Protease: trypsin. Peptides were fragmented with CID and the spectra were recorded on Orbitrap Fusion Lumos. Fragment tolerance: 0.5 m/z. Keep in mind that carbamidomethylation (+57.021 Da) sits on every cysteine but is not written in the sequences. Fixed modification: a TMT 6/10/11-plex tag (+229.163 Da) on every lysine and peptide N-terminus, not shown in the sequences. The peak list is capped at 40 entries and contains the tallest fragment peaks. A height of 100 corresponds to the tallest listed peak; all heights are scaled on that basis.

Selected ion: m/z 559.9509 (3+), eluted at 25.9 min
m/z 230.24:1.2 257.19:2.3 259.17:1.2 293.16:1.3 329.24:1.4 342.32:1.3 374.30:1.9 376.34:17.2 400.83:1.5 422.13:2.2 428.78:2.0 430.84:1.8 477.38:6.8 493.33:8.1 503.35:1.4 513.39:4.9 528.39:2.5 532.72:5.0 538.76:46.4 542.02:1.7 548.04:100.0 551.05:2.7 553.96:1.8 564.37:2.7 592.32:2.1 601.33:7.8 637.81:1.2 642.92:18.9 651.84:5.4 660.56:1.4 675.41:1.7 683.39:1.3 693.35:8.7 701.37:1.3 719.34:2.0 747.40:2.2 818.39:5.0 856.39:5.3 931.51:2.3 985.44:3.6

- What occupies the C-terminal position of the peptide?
  Lysine [K].

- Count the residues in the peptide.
  It has 10 residues.

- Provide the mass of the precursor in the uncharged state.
  Take the m/z, subtract 1.00728, multiply what remains by 3, and you get 1676.831 Da.

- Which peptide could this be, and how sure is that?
  NGYEYEESTK, 0.99

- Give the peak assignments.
  642.92: b9-H2O²⁺; 376.34: y1; 693.35: b4 or y4; 493.33: y6²⁺ or b6²⁺; 601.33: b8²⁺; 477.38: y2; 651.84: b9²⁺; 856.39: b5; 592.32: b8-H2O²⁺

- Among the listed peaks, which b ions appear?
  b5, b8 and b9.